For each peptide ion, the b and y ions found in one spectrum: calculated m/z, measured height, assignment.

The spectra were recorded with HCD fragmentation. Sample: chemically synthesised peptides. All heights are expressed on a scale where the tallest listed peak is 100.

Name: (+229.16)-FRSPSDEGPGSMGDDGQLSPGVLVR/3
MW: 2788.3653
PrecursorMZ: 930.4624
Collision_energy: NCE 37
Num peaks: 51
175.119 35 y1
267.173 7 b2++
274.187 6 y2
310.690 3 b3++
320.711 5 y6++
359.216 3 b4++
377.239 4 b1
387.271 11 y3
402.732 3 b5++
460.245 100 b6++
486.340 3 y4
524.767 18 b7++
533.340 7 b2
543.361 11 y5
553.277 13 b8++
601.804 8 b9++
620.372 3 b3
630.315 25 b10++
640.414 54 y6
673.831 28 b11++
727.446 46 y7
739.351 8 b12++
767.862 6 b13++
804.457 2 b5
825.375 24 b14++
840.530 30 y8
882.888 25 b15++
911.399 9 b16++
919.484 35 b6
968.589 6 y9
975.428 15 b17++
1025.610 48 y10
1031.970 3 b18++
1048.526 10 b7
1075.487 3 b19++
1105.548 13 b8
1140.637 20 y11
1152.524 1 b21++
1255.664 5 y12
1259.622 3 b10
1308.134 2 b24++
1312.686 20 y13
1346.654 3 b11
1443.726 6 y14
1477.694 2 b12
1530.758 3 y15
1587.780 3 y16
1649.743 1 b14
1684.832 1 y17
1741.854 2 y18
1870.896 2 y19

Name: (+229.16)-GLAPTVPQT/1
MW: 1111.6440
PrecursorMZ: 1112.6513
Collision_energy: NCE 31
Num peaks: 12
248.124 1 y2
287.192 5 b1
345.177 32 y3
400.276 34 b2
444.245 3 y4
471.313 88 b3
568.366 6 b4
642.346 7 y6
669.413 92 b5
713.383 2 y7
768.482 100 b6
993.593 6 b8

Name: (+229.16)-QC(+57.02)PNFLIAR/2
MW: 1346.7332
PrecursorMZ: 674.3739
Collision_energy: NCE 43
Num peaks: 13
175.119 100 y1
246.156 19 y2
358.229 65 b1
359.240 15 y3
472.324 10 y4
518.259 86 b2
619.393 7 y5
729.355 69 b4
733.436 3 y6
830.488 25 y7
876.424 33 b5
989.508 9 b6
990.519 15 y8

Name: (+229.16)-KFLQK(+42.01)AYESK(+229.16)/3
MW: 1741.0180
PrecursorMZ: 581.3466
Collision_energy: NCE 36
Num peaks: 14
253.170 3 b2++
376.276 100 y1
458.795 22 b5++
463.308 95 y2
494.313 6 b6++
505.334 46 b2
592.350 72 y3
618.418 33 b3
746.476 31 b4
755.414 76 y4
826.451 40 y5
916.582 7 b5
987.619 6 b6
996.556 8 y6

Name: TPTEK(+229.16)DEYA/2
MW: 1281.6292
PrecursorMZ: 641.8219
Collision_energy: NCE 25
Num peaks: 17
199.108 20 b2
253.118 33 y2
300.155 5 b3
393.732 13 b5++
429.198 8 b4
451.245 17 b6++
497.188 4 y4
515.766 83 b7++
542.772 11 y7++
591.298 59 y8++
597.298 100 b8++
786.456 10 b5
854.446 14 y5
901.483 11 b6
983.488 15 y6
1030.525 20 b7
1084.536 26 y7

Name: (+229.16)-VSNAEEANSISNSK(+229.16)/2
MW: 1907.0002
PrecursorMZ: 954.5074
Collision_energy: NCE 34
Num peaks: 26
329.239 100 b1
376.276 46 y1
416.271 34 b2
463.308 44 y2
530.314 37 b3
577.351 28 y3
601.351 31 b4
664.383 77 y4
730.393 44 b5
777.467 19 y5
859.436 43 b6
864.499 27 y6
930.473 30 b7
978.542 25 y7
1044.516 19 b8
1049.579 29 y8
1131.548 17 b9
1178.621 19 y9
1244.632 13 b10
1307.664 12 y10
1331.664 6 b11
1378.701 8 y11
1445.707 4 b12
1492.744 6 y12
1532.739 3 b13
1579.776 13 y13

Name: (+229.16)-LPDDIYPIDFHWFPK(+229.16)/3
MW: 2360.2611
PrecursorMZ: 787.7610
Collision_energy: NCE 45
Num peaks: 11
343.254 47 b1
376.276 40 y1
440.307 1 b2
473.328 98 y2
555.334 16 b3
620.397 18 y3
670.361 100 b4
783.445 30 b5
806.476 4 y4
946.508 20 b6
1271.672 4 b9

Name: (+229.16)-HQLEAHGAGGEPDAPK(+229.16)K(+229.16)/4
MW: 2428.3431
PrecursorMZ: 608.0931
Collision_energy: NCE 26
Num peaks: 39
248.147 6 b2++
304.690 5 b3++
367.229 10 b1
369.211 16 b4++
371.906 1 y6+++
376.276 6 y1
404.729 11 b5++
415.797 14 y3++
451.315 100 y4++
473.259 20 b6++
495.288 14 b2
501.770 35 b7++
508.829 3 y5++
537.288 14 b8++
541.307 21 y12+++
557.355 57 y6++
564.986 7 y13+++
565.799 7 b9++
594.310 7 b10++
608.000 3 y14+++
621.877 4 y7++
650.387 8 y8++
658.831 23 b11++
678.898 34 y9++
707.357 1 b12++
714.417 23 y10++
737.414 41 b4
742.927 72 y11++
764.871 15 b13++
800.389 1 b14++
808.451 49 b5
811.457 8 y12++
830.586 7 y3
846.975 3 y13++
901.624 4 y4
911.497 1 y14++
945.510 4 b6
1113.703 5 y6
1316.654 1 b11

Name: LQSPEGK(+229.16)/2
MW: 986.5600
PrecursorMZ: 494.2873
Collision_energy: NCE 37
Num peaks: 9
242.150 60 b2
329.182 19 b3
330.200 84 y4++
373.716 13 y5++
376.276 15 y1
433.297 75 y2
562.340 45 y3
659.393 100 y4
746.425 93 y5

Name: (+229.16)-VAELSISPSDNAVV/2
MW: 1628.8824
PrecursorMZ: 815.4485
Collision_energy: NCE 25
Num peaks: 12
217.155 10 y2
529.318 6 b3
642.402 13 b4
701.346 16 y7
729.434 13 b5
788.378 13 y8
842.518 64 b6
929.551 100 b7
1113.635 3 b9
1228.662 6 b10
1342.705 3 b11
1413.742 13 b12

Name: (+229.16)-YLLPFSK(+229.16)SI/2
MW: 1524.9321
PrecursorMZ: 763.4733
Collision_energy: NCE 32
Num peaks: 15
393.234 35 b1
454.276 2 y6++
506.318 59 b2
576.392 5 y3
619.402 85 b3
654.410 17 b7++
663.424 9 y4
697.926 12 b8++
716.454 1 b4
810.492 4 y5
863.523 4 b5
907.545 100 y6
950.555 2 b6
1020.629 22 y7
1133.713 17 y8

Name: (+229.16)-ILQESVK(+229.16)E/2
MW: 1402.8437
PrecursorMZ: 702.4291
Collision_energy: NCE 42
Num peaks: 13
343.254 100 b1
456.338 43 b2
505.318 49 y2
584.397 36 b3
604.387 17 y3
628.903 5 b7++
691.419 34 y4
713.440 27 b4
800.472 35 b5
820.461 18 y5
899.540 10 b6
948.520 14 y6
1061.604 23 y7

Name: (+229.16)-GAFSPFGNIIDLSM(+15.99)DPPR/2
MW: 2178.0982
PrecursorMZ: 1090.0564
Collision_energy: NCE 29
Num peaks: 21
175.119 7 y1
287.192 2 b1
358.229 5 b2
369.224 100 y3
505.297 7 b3
592.329 14 b4
831.403 8 y7
836.450 3 b6
893.472 2 b7
946.430 1 y8
1007.515 4 b8
1059.514 2 y9
1120.599 5 b9
1233.683 5 b10
1343.662 1 y12
1348.710 16 b11
1461.794 4 b12
1548.826 1 b13
1587.784 5 y14
1674.816 2 y15
1810.888 21 b15

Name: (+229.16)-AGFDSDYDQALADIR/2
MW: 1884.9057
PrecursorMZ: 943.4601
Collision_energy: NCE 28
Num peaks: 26
175.119 11 y1
288.203 100 y2
301.207 10 b1
358.229 2 b2
403.230 2 y3
474.267 2 y4
505.297 4 b3
587.351 2 y5
620.324 27 b4
658.388 2 y6
707.356 2 b5
786.447 20 y7
822.383 18 b6
901.474 2 y8
985.446 3 b7
1064.537 10 y9
1100.473 18 b8
1228.532 3 b9
1266.596 12 y11
1299.569 3 b10
1381.623 2 y12
1412.653 3 b11
1483.690 1 b12
1585.713 3 y14
1598.717 20 b13
1711.801 1 b14